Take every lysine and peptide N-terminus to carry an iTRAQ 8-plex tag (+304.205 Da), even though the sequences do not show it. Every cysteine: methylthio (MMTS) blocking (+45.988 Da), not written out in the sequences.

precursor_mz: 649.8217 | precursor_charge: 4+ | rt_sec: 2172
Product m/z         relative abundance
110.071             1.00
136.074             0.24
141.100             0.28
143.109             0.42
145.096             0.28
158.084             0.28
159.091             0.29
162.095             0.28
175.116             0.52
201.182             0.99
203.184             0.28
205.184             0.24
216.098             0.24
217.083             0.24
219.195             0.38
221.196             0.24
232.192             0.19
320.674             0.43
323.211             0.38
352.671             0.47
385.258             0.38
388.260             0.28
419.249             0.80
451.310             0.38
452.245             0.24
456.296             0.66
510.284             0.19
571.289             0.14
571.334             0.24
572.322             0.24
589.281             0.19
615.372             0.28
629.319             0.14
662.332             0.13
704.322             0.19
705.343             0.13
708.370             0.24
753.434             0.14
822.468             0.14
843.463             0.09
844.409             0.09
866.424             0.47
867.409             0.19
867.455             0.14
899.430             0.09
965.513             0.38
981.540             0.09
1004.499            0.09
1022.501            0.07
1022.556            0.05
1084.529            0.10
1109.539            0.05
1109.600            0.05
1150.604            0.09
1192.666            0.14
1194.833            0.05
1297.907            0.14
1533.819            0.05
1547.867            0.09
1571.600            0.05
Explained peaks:
| m/z | ion |
|---|---|
| 175.116 | y1 |
| 385.258 | y3 |
| 456.296 | y4 |
| 708.370 | y6 |
| 965.513 | y9 |
| 1192.666 | y11 |
| 1004.499 | y18++ |
| 452.245 | b1 |
| 704.322 | b3 |
| 352.671 | b3++ |
| 571.289 | b2-H2O |
| 110.071 | imm(H) |
Assignment: M[Oxidation]HDLNTDQENLVGTHDAPIR
Estimated confidence: 0.90
Mods: oxidation on M1 | Molecular formula: C101[13C]7H174N33[15N]O38S | Precursor mass error: -3.0 ppm | Cleavages seen: 9 of 19 | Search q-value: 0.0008 | Organism: Homo sapiens | Neutral mass: 2595.258 Da | Order taken from the database: L4-E9, N10-L11, V12-T14, H15-D16, P18-I19

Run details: The sample under study is from Homo sapiens. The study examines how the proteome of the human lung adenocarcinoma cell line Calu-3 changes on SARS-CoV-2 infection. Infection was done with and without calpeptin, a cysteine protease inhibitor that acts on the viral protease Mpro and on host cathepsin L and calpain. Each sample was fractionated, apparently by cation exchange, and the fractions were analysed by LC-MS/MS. Experimental condition: strain: Calu-3; material: cells. enzyme=trypsin. The mass spectrometer used for acquisition was TripleTOF 5600.